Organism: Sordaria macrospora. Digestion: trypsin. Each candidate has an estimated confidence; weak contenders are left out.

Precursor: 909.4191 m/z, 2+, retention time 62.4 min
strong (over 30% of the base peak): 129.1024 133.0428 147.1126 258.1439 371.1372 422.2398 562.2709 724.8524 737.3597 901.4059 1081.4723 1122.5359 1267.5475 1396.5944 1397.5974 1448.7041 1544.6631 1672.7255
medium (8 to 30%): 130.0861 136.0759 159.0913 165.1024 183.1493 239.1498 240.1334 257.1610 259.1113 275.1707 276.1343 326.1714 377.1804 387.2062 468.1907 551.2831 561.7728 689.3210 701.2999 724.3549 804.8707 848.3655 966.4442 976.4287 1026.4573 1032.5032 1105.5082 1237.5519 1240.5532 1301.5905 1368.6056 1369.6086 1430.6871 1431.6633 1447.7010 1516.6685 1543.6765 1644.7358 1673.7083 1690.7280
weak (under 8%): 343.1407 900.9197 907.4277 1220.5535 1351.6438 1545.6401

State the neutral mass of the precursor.
Computed: 1816.824 Da. Method: (m/z − 1.00728) × 2.

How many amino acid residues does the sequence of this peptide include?
14 residues in total.

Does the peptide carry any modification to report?
Yes, the peptide carries cyclisation to pyroglutamate on the N-terminus and carbamidomethylation on C3.

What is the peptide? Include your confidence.
[-17.0265]-QVC[+57.0215]PLDNRDWEFQK
Probability: 99%

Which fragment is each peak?
129.10: y1-H2O
130.09: y1-NH3
133.04: Imm-C(cam)
147.11: y1
159.09: Imm-W
257.16: y2-H2O
258.14: y2-NH3
275.17: y2
276.13: FQ internal
326.17: PLD internal
343.14: a3
371.14: b3
422.24: y3
468.19: b4
551.28: y4
561.77: y8++
724.35: y11++
737.36: y5
966.44: b8
1081.47: b9
1105.51: y8-NH3
1122.54: y8
1237.55: y9
1267.55: b10
1368.61: a11
1396.59: b11
1397.60: b11 isotope
1430.69: y11-NH3
1447.70: y11
1448.70: y11 isotope
1543.68: b12

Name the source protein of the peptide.
RING-type domain-containing protein (SMACR_07095, A0A8S8ZRB0), residues 106 to 119.